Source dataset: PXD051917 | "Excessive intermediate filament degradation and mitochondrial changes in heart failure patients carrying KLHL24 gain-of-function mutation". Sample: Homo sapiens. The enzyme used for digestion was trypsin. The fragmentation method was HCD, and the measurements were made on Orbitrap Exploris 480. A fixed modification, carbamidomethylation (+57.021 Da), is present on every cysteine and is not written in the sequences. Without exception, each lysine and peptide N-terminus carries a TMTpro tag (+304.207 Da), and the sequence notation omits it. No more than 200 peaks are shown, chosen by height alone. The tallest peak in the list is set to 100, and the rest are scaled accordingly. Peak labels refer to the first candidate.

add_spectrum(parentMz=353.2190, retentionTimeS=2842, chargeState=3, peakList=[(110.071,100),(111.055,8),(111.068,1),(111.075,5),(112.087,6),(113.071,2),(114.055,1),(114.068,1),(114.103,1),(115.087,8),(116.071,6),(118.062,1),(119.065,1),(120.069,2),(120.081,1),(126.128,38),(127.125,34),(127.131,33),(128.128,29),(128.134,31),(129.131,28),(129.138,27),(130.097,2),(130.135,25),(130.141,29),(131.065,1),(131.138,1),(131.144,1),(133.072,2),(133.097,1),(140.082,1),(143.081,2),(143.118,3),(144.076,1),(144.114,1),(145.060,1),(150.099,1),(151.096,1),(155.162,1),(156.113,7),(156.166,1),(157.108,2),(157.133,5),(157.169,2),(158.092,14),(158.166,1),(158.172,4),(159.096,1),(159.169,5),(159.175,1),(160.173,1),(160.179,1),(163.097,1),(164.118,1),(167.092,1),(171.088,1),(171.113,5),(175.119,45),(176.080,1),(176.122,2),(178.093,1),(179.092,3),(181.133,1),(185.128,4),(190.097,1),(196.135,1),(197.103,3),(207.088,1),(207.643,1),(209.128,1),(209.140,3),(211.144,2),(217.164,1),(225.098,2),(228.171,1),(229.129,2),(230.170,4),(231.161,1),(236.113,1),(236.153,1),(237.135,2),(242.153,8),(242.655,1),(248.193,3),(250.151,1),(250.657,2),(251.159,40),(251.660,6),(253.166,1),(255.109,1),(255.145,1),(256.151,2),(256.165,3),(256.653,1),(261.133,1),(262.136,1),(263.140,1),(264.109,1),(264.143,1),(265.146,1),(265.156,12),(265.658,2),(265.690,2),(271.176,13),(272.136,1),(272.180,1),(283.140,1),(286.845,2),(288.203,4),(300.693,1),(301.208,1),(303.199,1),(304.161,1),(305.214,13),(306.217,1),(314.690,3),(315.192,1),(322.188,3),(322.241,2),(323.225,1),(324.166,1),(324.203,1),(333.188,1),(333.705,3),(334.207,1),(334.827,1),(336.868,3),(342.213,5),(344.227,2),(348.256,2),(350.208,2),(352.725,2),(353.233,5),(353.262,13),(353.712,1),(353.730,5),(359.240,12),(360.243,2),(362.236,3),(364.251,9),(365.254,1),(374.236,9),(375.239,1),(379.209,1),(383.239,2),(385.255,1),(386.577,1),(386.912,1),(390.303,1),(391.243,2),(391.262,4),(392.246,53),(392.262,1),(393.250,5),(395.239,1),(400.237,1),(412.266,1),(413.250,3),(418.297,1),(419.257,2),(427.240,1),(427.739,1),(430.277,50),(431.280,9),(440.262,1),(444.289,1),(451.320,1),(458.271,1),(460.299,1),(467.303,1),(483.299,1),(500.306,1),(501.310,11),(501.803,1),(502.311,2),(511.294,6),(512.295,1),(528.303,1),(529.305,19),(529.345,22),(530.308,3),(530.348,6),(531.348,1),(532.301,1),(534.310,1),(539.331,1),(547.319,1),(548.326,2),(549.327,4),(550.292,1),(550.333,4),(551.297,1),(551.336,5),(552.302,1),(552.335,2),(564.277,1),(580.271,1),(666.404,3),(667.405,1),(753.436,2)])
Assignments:
110.071 → imm H
111.075 → imm H isotope
112.087 → imm R-NH3
115.087 → int AA-CO
126.128 → reporter
127.125 → reporter
127.131 → reporter
128.128 → reporter
128.134 → reporter
129.131 → reporter
129.138 → reporter
130.135 → reporter
130.141 → reporter
131.138 → reporter
131.144 → reporter
143.081 → int AA
143.118 → int VA-CO
157.108 → y1-H2O
157.133 → int AL-CO
158.092 → y1-NH3
159.096 → y1-NH3 isotope
171.113 → int VA
175.119 → y1
176.122 → y1 isotope
185.128 → int AL
209.140 → int HV-CO
237.135 → int HV
256.151 → b2-H2O^2+
256.165 → int AAL
256.653 → b2-H2O^2+ isotope
265.156 → b2^2+
265.658 → b2^2+ isotope
271.176 → y2-NH3
272.180 → y2-NH3 isotope
288.203 → y2
305.214 → intact tag
306.217 → intact tag isotope
314.690 → b3^2+
315.192 → b3^2+ isotope
333.705 → y6^2+
334.207 → y6^2+ isotope
342.213 → y3-NH3
350.208 → b4^2+
359.240 → y3
360.243 → y3 isotope
364.251 → a1
365.254 → a1 isotope
379.209 → int HVAA
392.246 → b1
393.250 → b1 isotope
412.266 → y4-H2O
413.250 → y4-NH3
430.277 → y4
431.280 → y4 isotope
501.310 → a2
502.311 → a2 isotope
511.294 → b2-H2O
512.295 → b2-H2O isotope
529.305 → b2
529.345 → y5
530.308 → b2 isotope
530.348 → y5 isotope
531.348 → y5 2nd isotope
666.404 → y6
667.405 → y6 isotope
Peptide: SHVAALR, probability 0.99
Modifications: only the fixed ones
Molecular formula: C40[13C]7H81N13[15N]2O12
Calculated mass: 1056.6365 Da
Precursor mass error: -1.2 ppm
Matched intensity: 74%
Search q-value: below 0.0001
From protein: Serine/threonine-protein kinase TNNI3K (TNNI3K, Q59H18)
Residues whose order the peaks leave open: none